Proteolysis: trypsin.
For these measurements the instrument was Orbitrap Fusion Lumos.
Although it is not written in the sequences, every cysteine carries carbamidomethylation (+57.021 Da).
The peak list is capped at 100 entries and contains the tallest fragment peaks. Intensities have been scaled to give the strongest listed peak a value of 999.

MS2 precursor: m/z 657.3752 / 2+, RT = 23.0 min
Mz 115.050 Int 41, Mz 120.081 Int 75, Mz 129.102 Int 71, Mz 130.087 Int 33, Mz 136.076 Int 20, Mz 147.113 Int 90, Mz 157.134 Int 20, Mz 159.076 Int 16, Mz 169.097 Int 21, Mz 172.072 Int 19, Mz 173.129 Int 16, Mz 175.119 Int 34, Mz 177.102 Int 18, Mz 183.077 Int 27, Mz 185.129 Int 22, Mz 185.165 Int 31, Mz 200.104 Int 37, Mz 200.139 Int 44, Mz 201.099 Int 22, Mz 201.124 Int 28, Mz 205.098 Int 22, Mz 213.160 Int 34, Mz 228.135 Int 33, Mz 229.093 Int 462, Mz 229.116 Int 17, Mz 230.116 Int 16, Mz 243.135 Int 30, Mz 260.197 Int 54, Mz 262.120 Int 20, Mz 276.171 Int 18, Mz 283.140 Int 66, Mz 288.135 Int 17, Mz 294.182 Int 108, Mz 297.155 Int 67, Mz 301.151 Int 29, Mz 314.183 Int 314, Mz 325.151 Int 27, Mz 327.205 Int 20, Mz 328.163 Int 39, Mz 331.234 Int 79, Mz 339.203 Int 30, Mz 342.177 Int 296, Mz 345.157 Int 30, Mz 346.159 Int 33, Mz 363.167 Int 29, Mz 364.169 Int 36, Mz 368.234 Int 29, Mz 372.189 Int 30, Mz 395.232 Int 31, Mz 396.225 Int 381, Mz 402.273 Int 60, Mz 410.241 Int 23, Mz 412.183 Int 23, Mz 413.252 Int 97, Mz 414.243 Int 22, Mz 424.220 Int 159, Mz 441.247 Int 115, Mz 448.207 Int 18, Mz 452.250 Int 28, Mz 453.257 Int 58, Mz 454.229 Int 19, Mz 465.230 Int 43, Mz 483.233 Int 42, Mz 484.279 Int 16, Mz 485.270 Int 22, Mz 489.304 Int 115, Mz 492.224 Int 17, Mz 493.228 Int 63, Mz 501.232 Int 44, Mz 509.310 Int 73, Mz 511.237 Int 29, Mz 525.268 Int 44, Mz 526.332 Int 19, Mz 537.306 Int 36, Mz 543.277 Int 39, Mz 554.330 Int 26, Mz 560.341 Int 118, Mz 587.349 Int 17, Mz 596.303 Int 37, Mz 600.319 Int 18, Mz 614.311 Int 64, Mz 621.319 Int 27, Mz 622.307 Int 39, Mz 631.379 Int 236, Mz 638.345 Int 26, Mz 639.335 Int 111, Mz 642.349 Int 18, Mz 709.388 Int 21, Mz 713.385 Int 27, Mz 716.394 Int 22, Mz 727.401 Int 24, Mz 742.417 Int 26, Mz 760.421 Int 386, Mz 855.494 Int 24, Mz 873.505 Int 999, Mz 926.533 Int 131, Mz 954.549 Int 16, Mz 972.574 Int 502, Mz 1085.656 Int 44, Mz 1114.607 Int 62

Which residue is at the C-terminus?
Lysine [K].

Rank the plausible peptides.
GGNLVLEAASAALK, 0.99

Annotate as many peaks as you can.
147.113	y1
260.197	y2
331.234	y3
402.273	y4
489.304	y5
560.341	y6
631.379	y7
760.421	y8
873.505	y9
972.574	y10
1085.656	y11
115.050	b2
229.093	b3
342.177	b4
441.247	b5
554.330	b6
129.102	y1-H2O
130.087	y1-NH3
742.417	y8-H2O
855.494	y9-H2O
325.151	b4-NH3
424.220	b5-NH3
537.306	b6-NH3
201.099	a3
314.183	a4
413.252	a5
526.332	a6
157.134	int(AL-CO)
159.076	int(AS)
172.072	int(GN)
185.129	int(AL)
185.165	int(LV-CO)
200.139	int(NL-CO)
213.160	int(LV)
228.135	int(NL)
230.116	int(AAS)
243.135	int(LE)
301.151	int(AASA)
327.205	int(NLV)

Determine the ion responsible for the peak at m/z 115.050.
The ion at m/z 115.050 is b2, corresponding to the first 2 residues (GG), charge 1+.

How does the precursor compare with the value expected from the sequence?
m/z (calc) = 657.3748; error = +0.6 ppm.

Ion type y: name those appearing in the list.
y1, y2, y3, y4, y5, y6, y7, y8, y9, y10 and y11.

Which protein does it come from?
DUF721 domain-containing protein (VC_2395, Q9KPH3), residues 54 to 67.